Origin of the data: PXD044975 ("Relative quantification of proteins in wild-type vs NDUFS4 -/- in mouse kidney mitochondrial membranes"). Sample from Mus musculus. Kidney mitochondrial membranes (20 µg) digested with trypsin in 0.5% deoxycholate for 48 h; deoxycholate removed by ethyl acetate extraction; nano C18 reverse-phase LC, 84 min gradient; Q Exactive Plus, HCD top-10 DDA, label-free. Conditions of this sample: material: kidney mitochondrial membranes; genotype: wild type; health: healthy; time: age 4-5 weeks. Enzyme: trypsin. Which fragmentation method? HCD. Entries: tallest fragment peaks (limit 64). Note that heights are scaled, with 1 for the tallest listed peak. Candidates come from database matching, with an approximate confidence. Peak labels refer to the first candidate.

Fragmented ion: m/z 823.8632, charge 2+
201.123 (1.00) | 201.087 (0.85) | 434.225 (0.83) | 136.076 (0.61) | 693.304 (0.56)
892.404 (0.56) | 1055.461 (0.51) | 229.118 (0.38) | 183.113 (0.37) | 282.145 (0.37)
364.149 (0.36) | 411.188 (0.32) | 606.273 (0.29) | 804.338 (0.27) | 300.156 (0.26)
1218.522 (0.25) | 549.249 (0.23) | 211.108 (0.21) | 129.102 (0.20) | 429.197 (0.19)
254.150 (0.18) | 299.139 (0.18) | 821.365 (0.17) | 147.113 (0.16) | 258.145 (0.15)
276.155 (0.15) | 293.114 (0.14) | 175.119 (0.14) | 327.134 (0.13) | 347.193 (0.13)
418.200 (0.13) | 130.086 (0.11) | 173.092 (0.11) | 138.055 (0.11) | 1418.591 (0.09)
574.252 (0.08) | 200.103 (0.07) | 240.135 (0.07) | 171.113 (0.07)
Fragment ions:
m/z 147.113: y1
m/z 276.155: y2
m/z 347.193: y3
m/z 434.225: y4
m/z 549.249: y5
m/z 606.273: y6
m/z 693.304: y7
m/z 821.365: y8
m/z 411.188: y8^2
m/z 892.404: y9
m/z 1055.461: y10
m/z 1218.522: y11
m/z 1418.591: y13
m/z 229.118: b2
m/z 300.156: b3
m/z 429.197: b4
m/z 129.102: y1-H2O
m/z 130.086: y1-NH3
m/z 258.145: y2-H2O
m/z 804.338: y8-NH3
m/z 211.108: b2-H2O
m/z 282.145: b3-H2O
m/z 574.252: b5-H2O
m/z 201.123: a2
m/z 171.113: int VA
m/z 173.092: int AE-CO
m/z 200.103: int AQ
m/z 201.087: int AE
m/z 293.114: int EY
m/z 299.139: int YY-CO
m/z 327.134: int YY
m/z 364.149: int AEY
m/z 136.076: immonium Y
Putative peptide: EVAEYYAQSGN[Deamidated]SAEK
P(correct): 0.99
Share of listed intensity explained: 91%
Bond coverage: 13 of 14
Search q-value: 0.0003
From protein: Acyl-CoA dehydrogenase family member 11 (Acad11, Q80XL6)
Location: 399-413
Organism: Mus musculus
Stretches of unproven order: E1-V2